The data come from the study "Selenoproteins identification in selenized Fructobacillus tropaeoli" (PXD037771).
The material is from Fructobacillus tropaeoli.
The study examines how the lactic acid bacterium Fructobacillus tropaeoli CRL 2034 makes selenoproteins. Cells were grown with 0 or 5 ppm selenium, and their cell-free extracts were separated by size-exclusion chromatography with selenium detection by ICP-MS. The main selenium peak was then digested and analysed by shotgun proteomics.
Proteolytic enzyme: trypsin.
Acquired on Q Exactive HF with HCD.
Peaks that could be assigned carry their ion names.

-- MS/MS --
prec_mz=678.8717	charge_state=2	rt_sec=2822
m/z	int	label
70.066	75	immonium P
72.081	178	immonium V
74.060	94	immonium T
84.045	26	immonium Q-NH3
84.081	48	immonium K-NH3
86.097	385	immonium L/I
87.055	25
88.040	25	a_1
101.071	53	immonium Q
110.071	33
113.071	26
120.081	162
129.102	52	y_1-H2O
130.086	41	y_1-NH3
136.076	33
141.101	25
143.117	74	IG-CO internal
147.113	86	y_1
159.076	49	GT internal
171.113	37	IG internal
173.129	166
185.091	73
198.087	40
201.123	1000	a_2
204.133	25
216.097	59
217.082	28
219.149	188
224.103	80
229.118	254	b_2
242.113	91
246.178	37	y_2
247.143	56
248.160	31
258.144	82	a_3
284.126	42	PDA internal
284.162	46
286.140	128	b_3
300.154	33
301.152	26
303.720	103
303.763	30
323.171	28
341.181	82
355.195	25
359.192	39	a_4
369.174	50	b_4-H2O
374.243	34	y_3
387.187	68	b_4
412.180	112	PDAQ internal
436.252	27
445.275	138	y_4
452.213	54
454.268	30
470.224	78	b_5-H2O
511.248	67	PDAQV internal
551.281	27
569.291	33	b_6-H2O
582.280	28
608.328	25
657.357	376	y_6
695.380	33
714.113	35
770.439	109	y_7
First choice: DIGTTVLPDAQVK
Confidence in the match: 99%
Other candidates: none
Share of listed intensity explained: 69% | Bonds covered: 9 of 12 | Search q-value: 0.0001 | Neutral mass: 1355.729 Da | Order taken from the database: D1-I2, T5-V6, P8-D9